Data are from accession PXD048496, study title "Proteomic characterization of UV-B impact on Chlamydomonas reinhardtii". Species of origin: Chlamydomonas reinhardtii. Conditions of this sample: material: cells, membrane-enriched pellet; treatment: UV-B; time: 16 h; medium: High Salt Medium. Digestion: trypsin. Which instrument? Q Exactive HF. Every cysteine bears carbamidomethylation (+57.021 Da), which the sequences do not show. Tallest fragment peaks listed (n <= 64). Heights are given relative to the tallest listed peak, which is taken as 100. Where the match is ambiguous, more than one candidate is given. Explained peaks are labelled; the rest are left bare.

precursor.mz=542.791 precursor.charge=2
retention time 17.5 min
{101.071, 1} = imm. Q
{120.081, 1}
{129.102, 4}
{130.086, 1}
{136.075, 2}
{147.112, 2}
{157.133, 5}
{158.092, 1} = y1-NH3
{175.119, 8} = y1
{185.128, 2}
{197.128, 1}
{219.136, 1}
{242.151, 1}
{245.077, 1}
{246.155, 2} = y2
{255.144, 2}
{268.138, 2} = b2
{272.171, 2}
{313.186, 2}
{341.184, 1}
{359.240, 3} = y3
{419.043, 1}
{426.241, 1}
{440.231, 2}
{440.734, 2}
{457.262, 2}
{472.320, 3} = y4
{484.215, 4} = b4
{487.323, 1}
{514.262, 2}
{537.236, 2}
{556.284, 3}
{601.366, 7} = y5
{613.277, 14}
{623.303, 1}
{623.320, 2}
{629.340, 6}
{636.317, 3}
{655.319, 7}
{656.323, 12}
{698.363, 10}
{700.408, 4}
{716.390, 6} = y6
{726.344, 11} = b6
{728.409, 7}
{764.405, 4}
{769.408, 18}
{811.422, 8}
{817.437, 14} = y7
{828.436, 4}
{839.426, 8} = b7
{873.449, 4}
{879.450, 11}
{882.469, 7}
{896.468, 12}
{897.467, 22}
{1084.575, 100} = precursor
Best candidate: (-17.03)-QRTDELLAR
ID confidence: 0.99
Other candidates: none
Molecular formula: C45H77N15O16 | Theoretical neutral mass: 1083.5673 Da | Explained intensity: 45%